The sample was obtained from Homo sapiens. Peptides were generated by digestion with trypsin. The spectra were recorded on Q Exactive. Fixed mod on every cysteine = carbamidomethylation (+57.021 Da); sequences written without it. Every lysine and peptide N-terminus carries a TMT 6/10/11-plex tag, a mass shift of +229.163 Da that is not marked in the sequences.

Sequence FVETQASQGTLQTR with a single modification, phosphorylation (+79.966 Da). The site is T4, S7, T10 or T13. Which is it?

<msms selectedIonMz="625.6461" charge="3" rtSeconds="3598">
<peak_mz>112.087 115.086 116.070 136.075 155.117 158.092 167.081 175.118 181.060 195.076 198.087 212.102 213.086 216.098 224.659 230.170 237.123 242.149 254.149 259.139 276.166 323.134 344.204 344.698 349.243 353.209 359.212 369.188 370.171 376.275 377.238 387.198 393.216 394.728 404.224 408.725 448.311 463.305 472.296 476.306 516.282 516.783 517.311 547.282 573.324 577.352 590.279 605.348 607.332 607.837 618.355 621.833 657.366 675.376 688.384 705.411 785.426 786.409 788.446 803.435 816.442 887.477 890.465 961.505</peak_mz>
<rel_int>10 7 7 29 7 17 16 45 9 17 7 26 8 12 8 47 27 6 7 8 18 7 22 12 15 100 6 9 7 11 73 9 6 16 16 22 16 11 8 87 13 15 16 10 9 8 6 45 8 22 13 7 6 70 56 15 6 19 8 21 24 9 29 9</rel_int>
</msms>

There is a fit between y8 at 890.465 and y9 at 961.505 and T4, and none between y8 at 890.465 and y9 at 961.505 and S7. A modification at T4 accounts for y6 at 675.376, y7 at 803.435 and y8 at 890.465, whereas one at T10 does not. T4 fits y6 at 675.376, y7 at 803.435 and y8 at 890.465; the alternative, T13, fails to. The answer is T4, corresponding to FVET[Phospho]QASQGTLQTR.

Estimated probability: 99%
Identified fragments: 112.087: immonium R-17 | 158.092: y1-17 | 175.118: y1 | 198.087: internal SQ-18 | 216.098: internal SQ | 230.170: tag ion | 242.149: internal LQ | 259.139: y2-17 | 276.166: y2 | 349.243: a1 | 377.238: b1 | 387.198: y3-17 | 393.216: y7-18^2 | 404.224: y3 | 448.311: a2 | 476.306: b2 | 517.311: y4 | 577.352: a3 | 605.348: b3 | 618.355: y5 | 657.366: y6-18 | 675.376: y6 | 688.384: b4-98 | 785.426: y7-18 | 786.409: y7-17 | 803.435: y7 | 816.442: b5-98 | 887.477: b6-98 | 890.465: y8 | 961.505: y9